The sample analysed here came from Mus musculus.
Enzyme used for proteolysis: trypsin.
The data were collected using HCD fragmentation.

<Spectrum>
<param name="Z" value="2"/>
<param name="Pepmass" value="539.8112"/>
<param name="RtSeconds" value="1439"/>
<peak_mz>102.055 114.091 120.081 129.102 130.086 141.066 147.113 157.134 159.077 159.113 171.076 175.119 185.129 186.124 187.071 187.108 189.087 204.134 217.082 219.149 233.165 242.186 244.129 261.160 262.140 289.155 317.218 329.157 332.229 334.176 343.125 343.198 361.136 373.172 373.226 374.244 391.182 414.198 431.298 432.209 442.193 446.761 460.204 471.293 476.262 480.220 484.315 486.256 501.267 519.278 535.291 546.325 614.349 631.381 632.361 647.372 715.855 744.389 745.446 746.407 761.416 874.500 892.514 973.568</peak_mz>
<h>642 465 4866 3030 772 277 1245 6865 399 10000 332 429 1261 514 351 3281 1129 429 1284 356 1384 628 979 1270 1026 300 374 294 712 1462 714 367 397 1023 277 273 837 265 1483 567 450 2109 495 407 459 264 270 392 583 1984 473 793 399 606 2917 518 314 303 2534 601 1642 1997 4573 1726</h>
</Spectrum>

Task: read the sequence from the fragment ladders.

The precursor ion (m/z 539.8112, charge 2+) has a neutral mass of 1077.608 Da.

y ladder as read from the C-terminus, with water plus a proton (19.018) as the base:
y1 147.113: +128.095 = K
y2 262.140: +115.027 = D
y3 391.182: +129.042 = E
y4 519.278: +128.096 = K
y5 632.361: +113.083 = L/I
y6 745.446: +113.085 = L/I
y7 892.514: +147.068 = F
Last y ion to whole peptide (MH+): 186.10 = a gap consistent with S + V

b ions, from the N-terminus, starting at a proton (1.007):
b2 187.108: +186.101 = a gap consistent with S + V
b3 334.176: +147.068 = F

So far the sequence reads (186.101 Da)FLLKEDK, with masses in place of the unread parts. I and L are not distinguished.

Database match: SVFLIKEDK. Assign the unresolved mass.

The gap of 186.101 is SV, calculated 186.100.
Total: 1077.607 Da calculated, 1077.608 Da from the precursor.

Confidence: 99%
Labelled peaks: 159.113 a_2, 120.081 immonium F, 892.514 y_7, 187.108 b_2, 129.102 y_1-H2O, 632.361 y_5, 745.446 y_6, 446.761 y_7^2+, 874.500 y_7-H2O, 519.278 y_4, 973.568 y_8-H2O, 334.176 b_3, 233.165 internal FL-CO, 261.160 internal FL, 147.113 y_1, 262.140 y_2, 373.172 y_3-H2O, 244.129 y_2-H2O, 391.182 y_3, 130.086 y_1-NH3, 102.055 immonium E, 242.186 internal IK, 501.267 y_4-H2O, 614.349 y_5-H2O, 486.256 internal IKED, 373.226 y_6^2+, 374.244 internal FLI, 484.315 internal LIKE